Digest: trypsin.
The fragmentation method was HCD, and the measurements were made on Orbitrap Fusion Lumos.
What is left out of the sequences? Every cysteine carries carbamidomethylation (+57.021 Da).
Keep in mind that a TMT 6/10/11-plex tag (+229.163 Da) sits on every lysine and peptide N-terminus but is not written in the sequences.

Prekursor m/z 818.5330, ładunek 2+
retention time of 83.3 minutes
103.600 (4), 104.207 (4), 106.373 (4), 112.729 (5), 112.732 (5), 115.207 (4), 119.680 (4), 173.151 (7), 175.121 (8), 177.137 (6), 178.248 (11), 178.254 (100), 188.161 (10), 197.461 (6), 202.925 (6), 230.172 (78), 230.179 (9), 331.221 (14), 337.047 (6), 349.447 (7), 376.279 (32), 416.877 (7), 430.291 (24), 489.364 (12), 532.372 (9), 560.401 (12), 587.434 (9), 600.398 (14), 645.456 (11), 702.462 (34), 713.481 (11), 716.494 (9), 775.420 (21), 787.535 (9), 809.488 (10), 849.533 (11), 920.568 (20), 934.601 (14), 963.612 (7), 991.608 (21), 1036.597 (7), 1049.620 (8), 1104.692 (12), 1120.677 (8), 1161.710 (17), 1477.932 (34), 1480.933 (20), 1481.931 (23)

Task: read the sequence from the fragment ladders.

Neutral precursor mass: 1635.051 Da, from m/z 818.5330 at charge 2+.

y-ion ladder, read starting at the C-terminus, from H2O plus a proton (19.018):
y1 376.279: +357.261 = K(+229.16)
y 532.372: +156.093 = a gap (could be R, or G + V, in either order)
y 645.456: +113.084 = L/I
y 716.494: +71.038 = A
y 787.535: +71.041 = A
y 934.601: +147.066 = F
y 1049.620: +115.019 = D
Gap from the last y ion to MH+: 586.44 = K(+229.16) with the terminal +229.16

b ladder as read from the N-terminus, with a proton (1.007) as the base:
b1 587.434: +586.427 = K(+229.16) with the terminal +229.16
b2 702.462: +115.028 = D
b3 849.533: +147.071 = F
b4 920.568: +71.035 = A
b5 991.608: +71.040 = A
b6 1104.692: +113.084 = L/I
b7 1161.710: +57.018 = G
Step from the final b ion to the whole peptide (MH+ - H2O): 456.34 = a gap (could be K(+229.16) + V, in either order)

The complement of y 376.279 lies 99.08 from b 1161.710: V

KDFAALGVK matches; calculated mass 1635.033 Da. These steps cannot tell L from I.

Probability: 0.99
Fragment annotation:
376.279	y1
532.372	y3
645.456	y4
716.494	y5
787.535	y6
934.601	y7
1049.620	y8
587.434	b1
702.462	b2
849.533	b3
920.568	b4
991.608	b5
1104.692	b6
1161.710	b7
963.612	a5
230.172	tag ion